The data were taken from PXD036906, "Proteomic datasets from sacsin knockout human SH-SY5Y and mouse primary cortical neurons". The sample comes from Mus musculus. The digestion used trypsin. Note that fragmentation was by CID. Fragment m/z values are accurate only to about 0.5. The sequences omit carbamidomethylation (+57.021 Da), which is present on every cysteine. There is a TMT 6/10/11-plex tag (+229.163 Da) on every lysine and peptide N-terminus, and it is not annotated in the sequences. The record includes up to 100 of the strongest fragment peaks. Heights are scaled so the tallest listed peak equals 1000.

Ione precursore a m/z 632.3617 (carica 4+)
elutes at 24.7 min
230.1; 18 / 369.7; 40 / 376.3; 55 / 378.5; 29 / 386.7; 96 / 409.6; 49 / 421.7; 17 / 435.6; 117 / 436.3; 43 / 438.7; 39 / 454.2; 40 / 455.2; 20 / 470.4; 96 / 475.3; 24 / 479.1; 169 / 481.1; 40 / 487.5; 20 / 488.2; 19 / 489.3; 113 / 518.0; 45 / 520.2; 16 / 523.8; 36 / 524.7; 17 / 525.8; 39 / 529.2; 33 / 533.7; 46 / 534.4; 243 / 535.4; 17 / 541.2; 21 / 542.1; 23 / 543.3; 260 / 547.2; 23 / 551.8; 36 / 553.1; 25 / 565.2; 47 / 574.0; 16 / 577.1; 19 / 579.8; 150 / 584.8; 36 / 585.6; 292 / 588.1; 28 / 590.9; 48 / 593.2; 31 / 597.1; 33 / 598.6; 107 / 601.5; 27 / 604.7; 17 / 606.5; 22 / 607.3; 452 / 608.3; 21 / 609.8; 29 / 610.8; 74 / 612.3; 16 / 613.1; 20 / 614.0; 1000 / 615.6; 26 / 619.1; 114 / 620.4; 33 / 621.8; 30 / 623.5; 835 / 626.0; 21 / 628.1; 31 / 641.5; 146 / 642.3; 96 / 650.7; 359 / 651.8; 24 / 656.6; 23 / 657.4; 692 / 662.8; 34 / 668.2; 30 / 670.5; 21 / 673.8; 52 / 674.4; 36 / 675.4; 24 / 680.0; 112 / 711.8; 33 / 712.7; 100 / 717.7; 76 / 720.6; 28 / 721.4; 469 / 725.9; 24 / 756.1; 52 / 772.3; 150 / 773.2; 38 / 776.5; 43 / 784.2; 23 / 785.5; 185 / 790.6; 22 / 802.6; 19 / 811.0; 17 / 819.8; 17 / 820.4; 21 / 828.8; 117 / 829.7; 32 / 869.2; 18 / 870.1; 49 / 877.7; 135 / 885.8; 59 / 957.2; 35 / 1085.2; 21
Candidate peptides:
- SHSSQNSQQSPKPSVIK: confident, 99%
Chemical formula: C100[13C]12H187N28[15N]3O34 | Intensity explained: 54% | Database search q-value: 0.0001 | Source protein: Protein piccolo (Pclo, Q9QYX7) | Taxon: Mus musculus | Residues whose order the peaks leave open: S1-H2, S4-N6, P11-K12, P13-V15
Peak labels: y1 = 376.3, y2 = 489.3, y5 = 772.3, y5 2+ = 386.7, y7 2+ = 614.0, y8 2+ = 657.4, y9 2+ = 721.4, y10 2+ = 785.5, y11 2+ = 828.8, b2 = 454.2, b3 = 541.2, b6 2+ = 435.6, b7 2+ = 479.1, b8 2+ = 543.3, b9 2+ = 607.3, b10 2+ = 650.7, y9-H2O 2+ = 712.7, b8-H2O 2+ = 534.4, b9-H2O 2+ = 598.6, y5 iso1 = 773.2